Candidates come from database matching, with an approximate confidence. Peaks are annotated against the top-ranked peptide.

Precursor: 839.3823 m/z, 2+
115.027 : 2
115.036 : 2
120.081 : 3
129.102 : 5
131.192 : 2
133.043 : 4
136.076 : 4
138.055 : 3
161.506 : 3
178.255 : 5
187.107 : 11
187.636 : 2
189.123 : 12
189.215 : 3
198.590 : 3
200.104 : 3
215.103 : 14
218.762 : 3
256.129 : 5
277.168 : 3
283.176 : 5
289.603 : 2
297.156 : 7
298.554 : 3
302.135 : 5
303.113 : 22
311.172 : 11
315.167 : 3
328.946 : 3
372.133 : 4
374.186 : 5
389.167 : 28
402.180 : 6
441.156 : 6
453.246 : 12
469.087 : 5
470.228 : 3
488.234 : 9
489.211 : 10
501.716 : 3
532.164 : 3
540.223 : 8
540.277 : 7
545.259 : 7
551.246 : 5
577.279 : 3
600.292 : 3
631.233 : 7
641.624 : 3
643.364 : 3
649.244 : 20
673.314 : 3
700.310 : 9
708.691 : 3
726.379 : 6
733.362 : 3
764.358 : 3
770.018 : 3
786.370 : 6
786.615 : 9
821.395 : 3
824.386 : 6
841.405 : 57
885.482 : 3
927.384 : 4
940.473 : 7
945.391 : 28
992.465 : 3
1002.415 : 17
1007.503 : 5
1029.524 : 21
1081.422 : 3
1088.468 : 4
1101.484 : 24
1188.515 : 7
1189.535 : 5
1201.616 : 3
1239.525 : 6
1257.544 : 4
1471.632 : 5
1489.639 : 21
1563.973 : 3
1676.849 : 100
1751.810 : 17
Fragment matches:
ion	m/z
y2 +VA	189.12
y6	577.28
y8 +GV	733.36
y11 +PAQ	1029.52
y12 +C[Carbamidomethyl]	1189.54
b3 +AAC[Carbamidomethyl]	303.11
b4 +V	402.18
b5 +S	489.21
b6 +C[Carbamidomethyl]	649.24
b9 +PAQ	945.39
b10 +G	1002.42
b11 +V	1101.48
b12 +S	1188.52
b15 +SVD	1489.64
b6-18	631.23
b9-18	927.38
b13-18	1257.54
b15-18	1471.63
a4	374.19
int. PAQ	297.16
int. SVD	302.14
int. SSVD	389.17
int. PAQGV	453.25
int. PAQGVS	540.28
immonium C(cam)	133.04
Best candidate: AAC[Carbamidomethyl]VSC[Carbamidomethyl]PAQGVSSVDVA
Assignment confidence: 99%
Alternative assignments: none
Elemental formula: C67H112N20O26S2; Monoisotopic mass: 1676.7498 Da; Error: +0.1 ppm; Intensity explained: 40%; Protein's organism: Homo sapiens; Measured neutral mass: 1676.750 Da

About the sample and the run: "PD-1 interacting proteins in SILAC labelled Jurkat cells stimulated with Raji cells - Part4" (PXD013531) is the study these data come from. Organism: Homo sapiens. Conditions of this sample: strain: Jurkat T cells with heavy-labelled Raji B cells; material: PD-1-OST affinity-purified complexes from cell lysate; extract: Strep-Tactin affinity purification. Digestion was done with trypsin. The instrument was Orbitrap Fusion Lumos. The peak lists were processed by MaxQuant, which moves fragments of known charge to their 1+ m/z.